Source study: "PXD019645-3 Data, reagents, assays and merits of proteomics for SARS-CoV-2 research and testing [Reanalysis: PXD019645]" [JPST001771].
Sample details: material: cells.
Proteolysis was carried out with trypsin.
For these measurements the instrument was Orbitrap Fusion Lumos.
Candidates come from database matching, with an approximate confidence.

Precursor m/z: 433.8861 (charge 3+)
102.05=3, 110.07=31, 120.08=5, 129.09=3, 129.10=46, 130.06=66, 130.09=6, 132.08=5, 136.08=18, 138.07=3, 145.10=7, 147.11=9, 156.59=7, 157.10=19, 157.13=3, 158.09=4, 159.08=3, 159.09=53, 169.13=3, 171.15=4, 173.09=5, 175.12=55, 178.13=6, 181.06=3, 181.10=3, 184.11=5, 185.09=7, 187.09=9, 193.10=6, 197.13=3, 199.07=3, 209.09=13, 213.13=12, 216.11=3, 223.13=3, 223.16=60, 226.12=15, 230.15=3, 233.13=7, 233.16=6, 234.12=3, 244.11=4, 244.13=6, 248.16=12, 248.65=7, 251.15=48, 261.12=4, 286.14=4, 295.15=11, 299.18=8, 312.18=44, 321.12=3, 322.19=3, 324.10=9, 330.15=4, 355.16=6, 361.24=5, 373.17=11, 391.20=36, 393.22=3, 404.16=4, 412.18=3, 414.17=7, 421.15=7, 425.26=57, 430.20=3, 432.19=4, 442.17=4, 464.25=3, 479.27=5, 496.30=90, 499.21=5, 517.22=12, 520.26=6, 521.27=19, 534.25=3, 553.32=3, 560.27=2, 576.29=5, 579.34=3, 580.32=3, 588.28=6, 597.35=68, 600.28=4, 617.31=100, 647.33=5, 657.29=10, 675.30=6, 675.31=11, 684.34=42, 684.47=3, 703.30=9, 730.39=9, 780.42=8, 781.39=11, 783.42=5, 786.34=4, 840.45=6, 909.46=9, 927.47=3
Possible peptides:
* DKESGWTALHR | 98%
Formula: C56H86N18O18 | Calculated mass: 1298.6367 Da | Error: -0.2 ppm | Explained intensity: 53% | Cleavages seen: 9 of 10 | Residues whose order the peaks leave open: D1-K2
Assigned peaks: 496.30 [y4]; 597.35 [y5]; 223.16 [internal-LH-CO]; 425.26 [y3]; 175.12 [y1]; 159.09 [immonium W]; 251.15 [internal-LH]; 312.18 [y2]; 110.07 [immonium H]; 226.12 [b2-H2O]; 213.13 [y3²⁺]; 517.22 [b5]; 295.15 [y2-NH3]; 675.31 [a6]; 373.17 [b3]; 909.46 [y8-H2O]; 703.30 [b6]; 299.18 [y5²⁺]; 248.65 [y4²⁺]; 156.59 [y2²⁺]; 145.10 [internal-TA-CO]; 244.13 [b2]; 840.45 [y7]; 520.26 [y9-NH3²⁺]; 355.16 [b3-H2O]; 479.27 [y4-NH3]; 783.42 [y6]; 173.09 [internal-TA]; 786.34 [b7-H2O]; 244.11 [internal-GW]; 158.09 [y1-NH3]; 432.19 [internal-SGWT]; 322.19 [internal-ALH]; 580.32 [y5-NH3]; 216.11 [internal-GW-CO]; 464.25 [y8²⁺]; 102.05 [immonium E]; 579.34 [y5-H2O]
Likely interfering peptide: SPYC(cam)ITK (2+, m/z 434.72): 147.11 [y1]; 185.09 [b2]; 248.16 [y2]; 361.24 [y3]; 521.27 [y4]; 684.34 [y5]; 781.39 [y6]